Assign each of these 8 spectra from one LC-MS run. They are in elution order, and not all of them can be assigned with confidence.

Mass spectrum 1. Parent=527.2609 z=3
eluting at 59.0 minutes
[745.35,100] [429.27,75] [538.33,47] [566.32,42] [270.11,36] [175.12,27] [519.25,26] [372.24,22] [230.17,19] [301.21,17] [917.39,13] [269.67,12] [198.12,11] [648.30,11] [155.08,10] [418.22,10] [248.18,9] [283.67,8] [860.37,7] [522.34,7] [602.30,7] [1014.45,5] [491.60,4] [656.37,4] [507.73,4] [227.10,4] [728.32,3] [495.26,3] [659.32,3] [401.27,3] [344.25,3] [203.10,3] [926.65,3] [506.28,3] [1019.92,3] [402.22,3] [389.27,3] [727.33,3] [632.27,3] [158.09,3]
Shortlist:
1. (tmt)-AAGHPGDPESQQ(deam)R (more likely than not)
2. (tmt)-AAGHPGDPESQ(deam)QR (less likely)
These differ only in where the modification sits.
Precursor neutral mass: 1578.761 Da
Peak identities (top candidate):
[745.35,100] [y6] [429.27,75] [b3] [538.33,47] [a4] [566.32,42] [b4] [270.11,36] [internal PGD] [175.12,27] [y1] [519.25,26] [y4] [372.24,22] [b2] [230.17,19] [intact tag] [301.21,17] [b1] [917.39,13] [y8] [269.67,12] [none] [198.12,11] [none] [648.30,11] [y5] [155.08,10] [internal PG] [418.22,10] [b7++] [248.18,9] [none] [283.67,8] [b4++] [860.37,7] [y7] [522.34,7] [none] [602.30,7] [none] [1014.45,5] [y9] [491.60,4] [none] [656.37,4] [none] [507.73,4] [y9++] [227.10,4] [internal PE] [728.32,3] [y6-NH3] [495.26,3] [none] [659.32,3] [none] [401.27,3] [a3] [344.25,3] [a2] [203.10,3] [none] [926.65,3] [none] [506.28,3] [none] [1019.92,3] [none] [402.22,3] [none] [389.27,3] [none] [727.33,3] [y6-H2O] [632.27,3] [none] [158.09,3] [y1-NH3]

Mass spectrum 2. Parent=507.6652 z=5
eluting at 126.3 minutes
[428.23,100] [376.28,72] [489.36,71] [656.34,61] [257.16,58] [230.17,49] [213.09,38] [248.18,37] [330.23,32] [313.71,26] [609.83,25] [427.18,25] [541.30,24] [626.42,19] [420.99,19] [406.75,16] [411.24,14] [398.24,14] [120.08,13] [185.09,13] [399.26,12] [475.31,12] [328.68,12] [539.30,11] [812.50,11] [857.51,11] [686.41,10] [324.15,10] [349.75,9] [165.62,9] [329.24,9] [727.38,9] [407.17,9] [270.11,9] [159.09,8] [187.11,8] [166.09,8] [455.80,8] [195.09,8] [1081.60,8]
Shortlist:
1. (tmt)-M(ox)DIDAPDVDVHGPDWHLK(tmt) (more likely than not)
Precursor neutral mass: 2533.290 Da
Peak identities:
[428.23,100] [b2-CH4SO] [376.28,72] [y1] [489.36,71] [y2] [656.34,61] [b4-CH4SO] [257.16,58] [none] [230.17,49] [intact tag] [213.09,38] [none] [248.18,37] [none] [330.23,32] [none] [313.71,26] [y3++] [609.83,25] [y8++] [427.18,25] [internal PDVD] [541.30,24] [y7++] [626.42,19] [y3] [420.99,19] [none] [406.75,16] [y4++] [411.24,14] [none] [398.24,14] [y4-NH3++] [120.08,13] [none] [185.09,13] [none] [399.26,12] [none] [475.31,12] [none] [328.68,12] [none] [539.30,11] [none] [812.50,11] [y4] [857.51,11] [none] [686.41,10] [none] [324.15,10] [none] [349.75,9] [none] [165.62,9] [none] [329.24,9] [none] [727.38,9] [b5-CH4SO] [407.17,9] [internal HGPD] [270.11,9] [internal GPD] [159.09,8] [immonium W] [187.11,8] [none] [166.09,8] [none] [455.80,8] [none] [195.09,8] [none] [1081.60,8] [y7]

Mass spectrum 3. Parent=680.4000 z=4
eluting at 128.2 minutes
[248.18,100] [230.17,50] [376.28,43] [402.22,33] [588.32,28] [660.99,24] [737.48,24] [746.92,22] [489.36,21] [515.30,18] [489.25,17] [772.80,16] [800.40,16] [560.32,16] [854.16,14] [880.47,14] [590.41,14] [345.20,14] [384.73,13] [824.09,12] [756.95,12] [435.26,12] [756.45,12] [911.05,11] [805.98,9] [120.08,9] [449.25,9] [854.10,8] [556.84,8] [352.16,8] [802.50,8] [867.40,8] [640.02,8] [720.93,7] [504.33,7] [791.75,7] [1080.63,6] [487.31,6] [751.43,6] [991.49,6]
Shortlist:
1. (tmt)-GDLPREPLVATNLPGRGQLQK(tmt) at M+1 (almost certain)
Calculated mass: 2716.5754 Da
Precursor neutral mass: 2717.571 Da (M+1 peak)
Peak identities:
[248.18,100] [none] [230.17,50] [intact tag] [376.28,43] [y1] [402.22,33] [b2] [588.32,28] [none] [660.99,24] [none] [737.48,24] [none] [746.92,22] [b12++] [489.36,21] [none] [515.30,18] [b3] [489.25,17] [none] [772.80,16] [y19+++] [800.40,16] [none] [560.32,16] [none] [854.16,14] [none] [880.47,14] [b6-NH3] [590.41,14] [none] [345.20,14] [none] [384.73,13] [b5++] [824.09,12] [none] [756.95,12] [y12++ iso1] [435.26,12] [none] [756.45,12] [y12++] [911.05,11] [y15++] [805.98,9] [y13++] [120.08,9] [none] [449.25,9] [b6++] [854.10,8] [none] [556.84,8] [y8++] [352.16,8] [none] [802.50,8] [y5] [867.40,8] [none] [640.02,8] [none] [720.93,7] [y11++] [504.33,7] [y2] [791.75,7] [none] [1080.63,6] [none] [487.31,6] [a3] [751.43,6] [b5-NH3] [991.49,6] [none]

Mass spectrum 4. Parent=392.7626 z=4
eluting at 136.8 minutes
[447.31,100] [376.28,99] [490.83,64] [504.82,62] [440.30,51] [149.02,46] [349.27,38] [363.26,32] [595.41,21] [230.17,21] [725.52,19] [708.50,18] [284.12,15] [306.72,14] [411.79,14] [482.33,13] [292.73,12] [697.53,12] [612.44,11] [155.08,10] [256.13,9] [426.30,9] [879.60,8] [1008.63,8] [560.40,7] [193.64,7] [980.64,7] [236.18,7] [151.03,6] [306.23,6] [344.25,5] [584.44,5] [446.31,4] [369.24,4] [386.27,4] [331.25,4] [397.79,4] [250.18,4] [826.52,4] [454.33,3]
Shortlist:
1. (tmt)-RLLLPGELAK(tmt) (almost certain)
Calculated mass: 1567.0227 Da
Precursor neutral mass: 1567.021 Da
Peak identities:
[447.31,100] [y2] [376.28,99] [y1] [490.83,64] [none] [504.82,62] [b7++] [440.30,51] [b6++] [149.02,46] [none] [349.27,38] [none] [363.26,32] [b4++] [595.41,21] [b3-NH3] [230.17,21] [intact tag] [725.52,19] [b4] [708.50,18] [b4-NH3] [284.12,15] [internal PGE] [306.72,14] [b3++] [411.79,14] [b5++] [482.33,13] [b2-NH3] [292.73,12] [none] [697.53,12] [a4] [612.44,11] [b3] [155.08,10] [internal PG] [256.13,9] [none] [426.30,9] [none] [879.60,8] [b6] [1008.63,8] [b7] [560.40,7] [y3] [193.64,7] [b1++] [980.64,7] [a7] [236.18,7] [none] [151.03,6] [none] [306.23,6] [none] [344.25,5] [none] [584.44,5] [a3] [446.31,4] [none] [369.24,4] [none] [386.27,4] [b1] [331.25,4] [none] [397.79,4] [none] [250.18,4] [b2++] [826.52,4] [none] [454.33,3] [none]

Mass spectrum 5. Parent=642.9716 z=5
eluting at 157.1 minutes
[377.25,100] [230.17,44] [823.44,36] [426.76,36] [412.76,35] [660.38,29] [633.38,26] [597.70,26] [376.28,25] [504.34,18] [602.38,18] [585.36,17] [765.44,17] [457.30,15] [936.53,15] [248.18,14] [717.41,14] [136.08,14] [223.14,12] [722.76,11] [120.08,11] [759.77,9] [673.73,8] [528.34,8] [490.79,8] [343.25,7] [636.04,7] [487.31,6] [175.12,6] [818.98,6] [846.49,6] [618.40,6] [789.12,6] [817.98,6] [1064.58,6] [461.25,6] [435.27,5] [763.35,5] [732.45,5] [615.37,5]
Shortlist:
1. (tmt)-INAGM(ox)LAQFIDK(tmt)PVC(cam)FVGRLEK(tmt) at M+1 (almost certain)
Calculated mass: 3208.8073 Da
Precursor neutral mass: 3209.822 Da (M+1 peak)
Peak identities:
[377.25,100] [none] [230.17,44] [intact tag] [823.44,36] [none] [426.76,36] [none] [412.76,35] [none] [660.38,29] [y9-NH3++] [633.38,26] [none] [597.70,26] [y11+++] [376.28,25] [y1] [504.34,18] [none] [602.38,18] [none] [585.36,17] [b4] [765.44,17] [y15+++] [457.30,15] [b2] [936.53,15] [none] [248.18,14] [none] [717.41,14] [y10++] [136.08,14] [none] [223.14,12] [none] [722.76,11] [y14+++] [120.08,11] [immonium F] [759.77,9] [none] [673.73,8] [y13+++] [528.34,8] [b3] [490.79,8] [none] [343.25,7] [b1] [636.04,7] [y12+++] [487.31,6] [y2-H2O] [175.12,6] [none] [818.98,6] [none] [846.49,6] [none] [618.40,6] [y3] [789.12,6] [y16+++] [817.98,6] [none] [1064.58,6] [none] [461.25,6] [none] [435.27,5] [none] [763.35,5] [none] [732.45,5] [none] [615.37,5] [none]

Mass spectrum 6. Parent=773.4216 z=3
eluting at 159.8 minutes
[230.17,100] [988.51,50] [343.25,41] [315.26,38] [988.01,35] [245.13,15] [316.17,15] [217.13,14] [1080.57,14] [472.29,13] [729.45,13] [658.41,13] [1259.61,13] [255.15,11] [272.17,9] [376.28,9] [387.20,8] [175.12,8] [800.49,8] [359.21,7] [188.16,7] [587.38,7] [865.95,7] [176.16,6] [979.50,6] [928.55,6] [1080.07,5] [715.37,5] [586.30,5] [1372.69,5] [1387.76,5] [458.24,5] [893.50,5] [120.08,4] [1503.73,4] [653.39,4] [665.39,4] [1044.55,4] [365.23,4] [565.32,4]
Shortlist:
1. (tmt)-LPFAAAQIGNSFRNEISPR at M+1 (highly likely)
Calculated mass: 2316.2542 Da
Precursor neutral mass: 2317.243 Da (M+1 peak)
Peak identities:
[230.17,100] [intact tag] [988.51,50] [y18++ iso1] [343.25,41] [b1] [315.26,38] [a1] [988.01,35] [y18++] [245.13,15] [internal PF] [316.17,15] [internal PFA] [217.13,14] [internal PF-CO] [1080.57,14] [none] [472.29,13] [y4] [729.45,13] [b5] [658.41,13] [b4] [1259.61,13] [y11-NH3] [255.15,11] [y2-NH3] [272.17,9] [y2] [376.28,9] [none] [387.20,8] [internal PFAA] [175.12,8] [y1] [800.49,8] [b6] [359.21,7] [y3] [188.16,7] [none] [587.38,7] [b3] [865.95,7] [y16++] [176.16,6] [none] [979.50,6] [y18-NH3++] [928.55,6] [b7] [1080.07,5] [none] [715.37,5] [y6] [586.30,5] [internal PFAAAQ] [1372.69,5] [y12-NH3] [1387.76,5] [none] [458.24,5] [internal PFAAA] [893.50,5] [none] [120.08,4] [immonium F] [1503.73,4] [none] [653.39,4] [none] [665.39,4] [none] [1044.55,4] [none] [365.23,4] [none] [565.32,4] [none]

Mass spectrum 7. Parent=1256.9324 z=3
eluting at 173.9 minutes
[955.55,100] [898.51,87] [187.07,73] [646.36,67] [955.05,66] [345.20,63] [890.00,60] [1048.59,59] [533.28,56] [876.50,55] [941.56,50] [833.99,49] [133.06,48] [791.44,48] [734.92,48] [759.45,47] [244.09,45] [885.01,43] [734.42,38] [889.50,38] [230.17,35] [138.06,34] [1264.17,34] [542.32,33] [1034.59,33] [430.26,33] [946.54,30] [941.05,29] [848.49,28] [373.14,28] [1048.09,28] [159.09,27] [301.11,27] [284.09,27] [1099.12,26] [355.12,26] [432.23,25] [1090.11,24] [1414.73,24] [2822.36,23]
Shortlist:
1. (tmt)-DSTLIM(ox)QLLRDNLTLWTSENQGDEGDAGEGEN at M+2 (about even)
Precursor neutral mass: 3767.775 Da (M+2 peak)
Peak identities:
[955.55,100] [none] [898.51,87] [none] [187.07,73] [none] [646.36,67] [b4] [955.05,66] [none] [345.20,63] [b1] [890.00,60] [none] [1048.59,59] [none] [533.28,56] [b3] [876.50,55] [none] [941.56,50] [none] [833.99,49] [none] [133.06,48] [y1] [791.44,48] [none] [734.92,48] [none] [759.45,47] [b5] [244.09,45] [y2-H2O] [885.01,43] [none] [734.42,38] [none] [889.50,38] [none] [230.17,35] [intact tag] [138.06,34] [none] [1264.17,34] [none] [542.32,33] [none] [1034.59,33] [none] [430.26,33] [none] [946.54,30] [none] [941.05,29] [none] [848.49,28] [none] [373.14,28] [internal EGDA] [1048.09,28] [none] [159.09,27] [immonium W] [301.11,27] [y3-H2O] [284.09,27] [none] [1099.12,26] [none] [355.12,26] [none] [432.23,25] [b2] [1090.11,24] [none] [1414.73,24] [none] [2822.36,23] [none]

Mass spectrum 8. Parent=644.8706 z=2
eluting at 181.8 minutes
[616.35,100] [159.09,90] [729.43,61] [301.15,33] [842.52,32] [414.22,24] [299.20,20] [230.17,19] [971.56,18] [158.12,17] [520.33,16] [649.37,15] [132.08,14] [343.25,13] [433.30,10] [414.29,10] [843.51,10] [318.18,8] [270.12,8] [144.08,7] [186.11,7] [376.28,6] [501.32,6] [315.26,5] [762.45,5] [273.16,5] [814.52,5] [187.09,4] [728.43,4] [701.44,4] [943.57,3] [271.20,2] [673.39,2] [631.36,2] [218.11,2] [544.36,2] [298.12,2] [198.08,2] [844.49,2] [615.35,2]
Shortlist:
1. (tmt)-LASDLLEWI (almost certain)
Calculated mass: 1287.7277 Da
Precursor neutral mass: 1287.727 Da
Peak identities:
[616.35,100] [b4] [159.09,90] [immonium W] [729.43,61] [b5] [301.15,33] [none] [842.52,32] [b6] [414.22,24] [none] [299.20,20] [none] [230.17,19] [intact tag] [971.56,18] [b7] [158.12,17] [none] [520.33,16] [none] [649.37,15] [none] [132.08,14] [none] [343.25,13] [b1] [433.30,10] [none] [414.29,10] [b2] [843.51,10] [none] [318.18,8] [y2] [270.12,8] [none] [144.08,7] [none] [186.11,7] [none] [376.28,6] [none] [501.32,6] [b3] [315.26,5] [a1] [762.45,5] [none] [273.16,5] [none] [814.52,5] [a6] [187.09,4] [none] [728.43,4] [none] [701.44,4] [a5] [943.57,3] [a7] [271.20,2] [none] [673.39,2] [y5] [631.36,2] [none] [218.11,2] [none] [544.36,2] [none] [298.12,2] [none] [198.08,2] [none] [844.49,2] [none] [615.35,2] [none]

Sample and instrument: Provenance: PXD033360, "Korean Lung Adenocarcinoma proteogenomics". Organism(s): Homo sapiens. Sample details: material: lung tissue; clinical group: never-smoker lung adenocarcinoma without EGFR or ALK alteration; extract: tryptic peptides, high-pH reversed-phase fraction, global proteome; fraction: 2. The proteins had been digested by trypsin. The spectra come from Q Exactive, and fragmentation was by HCD.